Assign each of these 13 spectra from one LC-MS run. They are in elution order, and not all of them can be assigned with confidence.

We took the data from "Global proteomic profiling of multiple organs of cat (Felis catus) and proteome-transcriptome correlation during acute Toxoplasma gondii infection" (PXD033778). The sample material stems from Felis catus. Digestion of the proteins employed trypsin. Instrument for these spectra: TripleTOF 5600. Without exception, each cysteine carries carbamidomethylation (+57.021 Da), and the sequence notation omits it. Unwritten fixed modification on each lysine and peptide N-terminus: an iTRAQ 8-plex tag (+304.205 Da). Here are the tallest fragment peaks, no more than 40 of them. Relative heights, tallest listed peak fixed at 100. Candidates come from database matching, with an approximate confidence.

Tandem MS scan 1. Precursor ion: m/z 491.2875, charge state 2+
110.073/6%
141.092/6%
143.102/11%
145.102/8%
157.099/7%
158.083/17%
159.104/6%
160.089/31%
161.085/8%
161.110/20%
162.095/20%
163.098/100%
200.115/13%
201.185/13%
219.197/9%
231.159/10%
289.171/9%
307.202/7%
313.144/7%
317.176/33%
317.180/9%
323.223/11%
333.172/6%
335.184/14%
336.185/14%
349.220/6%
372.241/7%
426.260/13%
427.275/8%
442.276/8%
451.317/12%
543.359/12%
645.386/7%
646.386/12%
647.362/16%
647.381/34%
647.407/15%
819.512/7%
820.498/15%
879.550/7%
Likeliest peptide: no peptide assigned

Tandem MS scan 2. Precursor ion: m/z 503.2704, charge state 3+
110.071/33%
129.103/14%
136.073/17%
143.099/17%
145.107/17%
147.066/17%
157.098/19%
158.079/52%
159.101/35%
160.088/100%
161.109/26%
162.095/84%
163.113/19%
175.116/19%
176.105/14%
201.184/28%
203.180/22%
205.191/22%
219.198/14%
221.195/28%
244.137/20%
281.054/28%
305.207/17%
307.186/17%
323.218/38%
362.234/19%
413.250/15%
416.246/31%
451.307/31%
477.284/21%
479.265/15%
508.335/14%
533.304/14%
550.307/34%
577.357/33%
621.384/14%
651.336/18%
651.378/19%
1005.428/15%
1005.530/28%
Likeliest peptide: unassigned

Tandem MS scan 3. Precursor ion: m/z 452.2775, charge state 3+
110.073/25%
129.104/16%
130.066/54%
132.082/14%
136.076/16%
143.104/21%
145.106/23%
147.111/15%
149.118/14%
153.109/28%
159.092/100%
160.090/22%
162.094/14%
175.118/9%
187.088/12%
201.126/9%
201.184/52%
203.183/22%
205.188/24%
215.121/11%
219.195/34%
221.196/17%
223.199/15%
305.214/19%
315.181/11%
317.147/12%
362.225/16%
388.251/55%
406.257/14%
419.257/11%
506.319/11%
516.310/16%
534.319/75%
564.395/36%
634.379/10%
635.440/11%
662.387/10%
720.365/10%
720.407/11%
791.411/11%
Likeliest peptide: no confident match

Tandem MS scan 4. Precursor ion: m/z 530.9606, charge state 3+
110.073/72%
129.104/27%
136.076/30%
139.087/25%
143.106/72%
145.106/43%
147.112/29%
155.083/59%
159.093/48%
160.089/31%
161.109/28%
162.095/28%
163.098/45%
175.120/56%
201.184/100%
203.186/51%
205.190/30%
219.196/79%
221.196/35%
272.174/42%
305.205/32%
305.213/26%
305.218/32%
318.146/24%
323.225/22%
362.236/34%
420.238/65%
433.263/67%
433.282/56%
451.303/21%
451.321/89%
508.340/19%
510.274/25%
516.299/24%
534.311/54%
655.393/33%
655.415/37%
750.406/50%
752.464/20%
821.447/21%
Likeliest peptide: no reliable match

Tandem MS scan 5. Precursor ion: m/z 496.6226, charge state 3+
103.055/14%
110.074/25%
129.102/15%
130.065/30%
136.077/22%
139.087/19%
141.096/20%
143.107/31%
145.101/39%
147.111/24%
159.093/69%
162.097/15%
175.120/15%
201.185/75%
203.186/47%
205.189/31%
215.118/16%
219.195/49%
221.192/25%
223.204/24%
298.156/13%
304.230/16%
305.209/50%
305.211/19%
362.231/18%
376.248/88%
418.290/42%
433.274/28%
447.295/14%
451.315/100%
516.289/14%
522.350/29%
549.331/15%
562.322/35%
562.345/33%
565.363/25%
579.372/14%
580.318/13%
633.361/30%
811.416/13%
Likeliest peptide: AWAAFDAK (possible, 45%)
Assignments: y1 = 451.315, y2 = 522.350, b1 = 376.248, b2 = 562.322, b3 = 633.361, imm W = 159.093, tag ion = 305.209

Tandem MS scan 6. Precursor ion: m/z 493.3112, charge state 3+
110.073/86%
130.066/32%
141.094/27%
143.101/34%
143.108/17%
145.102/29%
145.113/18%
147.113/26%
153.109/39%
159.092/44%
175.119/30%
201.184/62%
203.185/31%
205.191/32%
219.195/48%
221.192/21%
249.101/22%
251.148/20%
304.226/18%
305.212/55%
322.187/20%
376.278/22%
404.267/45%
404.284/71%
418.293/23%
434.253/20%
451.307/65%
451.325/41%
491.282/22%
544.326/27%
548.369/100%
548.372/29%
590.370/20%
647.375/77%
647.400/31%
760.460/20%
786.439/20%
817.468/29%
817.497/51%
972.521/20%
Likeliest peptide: VWGLGLPK (probable, 95%)
PTMs: only the fixed ones; Theoretical neutral mass: 1476.9278 Da; Bonds covered: 7 of 7; Taxon: Felis catus; Order not shown by the fragments: none
Assignments: y1 = 451.325, y2 = 548.372, b1 = 404.284, b2 = 590.370, b3 = 647.375, b4 = 760.460, b5 = 817.497, imm W = 159.092

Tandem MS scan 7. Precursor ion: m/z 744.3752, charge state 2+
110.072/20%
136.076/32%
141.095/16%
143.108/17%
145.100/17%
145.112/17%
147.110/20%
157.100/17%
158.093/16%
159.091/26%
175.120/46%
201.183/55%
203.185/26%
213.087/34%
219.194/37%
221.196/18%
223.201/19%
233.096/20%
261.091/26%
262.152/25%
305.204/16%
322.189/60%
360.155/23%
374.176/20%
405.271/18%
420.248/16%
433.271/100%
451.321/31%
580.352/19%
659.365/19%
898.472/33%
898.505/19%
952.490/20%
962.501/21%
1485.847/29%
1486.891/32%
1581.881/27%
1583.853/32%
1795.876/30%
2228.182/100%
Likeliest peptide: no peptide assigned

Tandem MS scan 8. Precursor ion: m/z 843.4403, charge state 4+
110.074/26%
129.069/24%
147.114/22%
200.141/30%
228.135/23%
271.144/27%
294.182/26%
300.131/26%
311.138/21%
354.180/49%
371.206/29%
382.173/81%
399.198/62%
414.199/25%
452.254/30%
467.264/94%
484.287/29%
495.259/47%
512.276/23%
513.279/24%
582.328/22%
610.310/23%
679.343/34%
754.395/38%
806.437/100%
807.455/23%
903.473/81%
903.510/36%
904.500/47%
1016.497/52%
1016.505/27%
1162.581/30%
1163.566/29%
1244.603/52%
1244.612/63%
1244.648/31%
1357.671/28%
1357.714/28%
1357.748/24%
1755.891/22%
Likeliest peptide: no peptide assigned

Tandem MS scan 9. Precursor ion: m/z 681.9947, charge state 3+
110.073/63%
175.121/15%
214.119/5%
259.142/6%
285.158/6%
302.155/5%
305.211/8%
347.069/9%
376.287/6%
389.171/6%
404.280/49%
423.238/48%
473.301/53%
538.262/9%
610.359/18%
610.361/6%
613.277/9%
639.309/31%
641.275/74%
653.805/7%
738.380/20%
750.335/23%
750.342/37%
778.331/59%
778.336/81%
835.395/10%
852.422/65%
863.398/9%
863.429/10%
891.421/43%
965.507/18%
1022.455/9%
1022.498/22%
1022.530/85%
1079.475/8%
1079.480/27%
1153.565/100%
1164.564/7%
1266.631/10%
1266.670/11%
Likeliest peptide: not identified

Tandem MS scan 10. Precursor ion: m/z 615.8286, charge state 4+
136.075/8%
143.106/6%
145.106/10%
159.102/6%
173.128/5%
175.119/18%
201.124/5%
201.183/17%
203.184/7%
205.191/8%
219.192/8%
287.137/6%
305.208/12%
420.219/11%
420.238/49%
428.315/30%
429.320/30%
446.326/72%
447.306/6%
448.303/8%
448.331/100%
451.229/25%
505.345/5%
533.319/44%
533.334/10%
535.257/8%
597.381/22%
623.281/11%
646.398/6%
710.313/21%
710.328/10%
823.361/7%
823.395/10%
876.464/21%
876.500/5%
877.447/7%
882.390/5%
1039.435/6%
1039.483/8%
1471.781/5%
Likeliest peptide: DLIDDLKSELSGNFER with an M+1 precursor (unlikely, 25%); DILLIHGEDAEEWALYLR (unlikely, 15%)
The evidence is split between these peptides.
Assignments (first sequence): y1 = 175.119, y3 = 451.229, b1 = 420.238, b2 = 533.319, b3 = 646.398, b5 = 876.464, y2-NH3 = 287.137

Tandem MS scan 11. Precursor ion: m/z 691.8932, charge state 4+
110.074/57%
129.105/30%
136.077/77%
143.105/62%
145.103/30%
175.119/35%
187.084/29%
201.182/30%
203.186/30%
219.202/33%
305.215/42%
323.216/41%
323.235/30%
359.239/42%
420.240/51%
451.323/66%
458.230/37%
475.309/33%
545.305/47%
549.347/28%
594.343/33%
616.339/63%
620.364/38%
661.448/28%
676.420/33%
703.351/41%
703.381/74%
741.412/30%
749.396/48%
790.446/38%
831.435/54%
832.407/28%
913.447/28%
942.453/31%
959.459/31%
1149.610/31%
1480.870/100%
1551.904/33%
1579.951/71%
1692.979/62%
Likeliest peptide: unidentified

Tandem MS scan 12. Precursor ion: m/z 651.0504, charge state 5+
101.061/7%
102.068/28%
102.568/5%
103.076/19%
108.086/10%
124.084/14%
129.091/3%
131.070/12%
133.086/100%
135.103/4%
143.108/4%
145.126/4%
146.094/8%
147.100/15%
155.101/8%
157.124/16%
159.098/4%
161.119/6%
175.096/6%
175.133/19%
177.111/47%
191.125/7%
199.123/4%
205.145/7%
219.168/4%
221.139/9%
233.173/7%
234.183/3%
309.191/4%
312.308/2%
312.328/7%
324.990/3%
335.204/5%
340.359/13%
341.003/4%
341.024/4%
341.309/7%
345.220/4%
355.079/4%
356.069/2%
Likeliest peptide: no confident match

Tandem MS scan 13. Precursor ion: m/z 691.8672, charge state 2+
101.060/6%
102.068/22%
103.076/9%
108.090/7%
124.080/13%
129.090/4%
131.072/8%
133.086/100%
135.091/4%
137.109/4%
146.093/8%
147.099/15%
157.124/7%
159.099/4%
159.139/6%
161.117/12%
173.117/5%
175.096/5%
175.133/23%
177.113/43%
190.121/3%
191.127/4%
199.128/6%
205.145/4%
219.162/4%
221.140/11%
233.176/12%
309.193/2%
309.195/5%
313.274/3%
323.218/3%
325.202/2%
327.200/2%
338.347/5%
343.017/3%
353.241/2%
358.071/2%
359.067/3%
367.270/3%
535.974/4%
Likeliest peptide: no confident match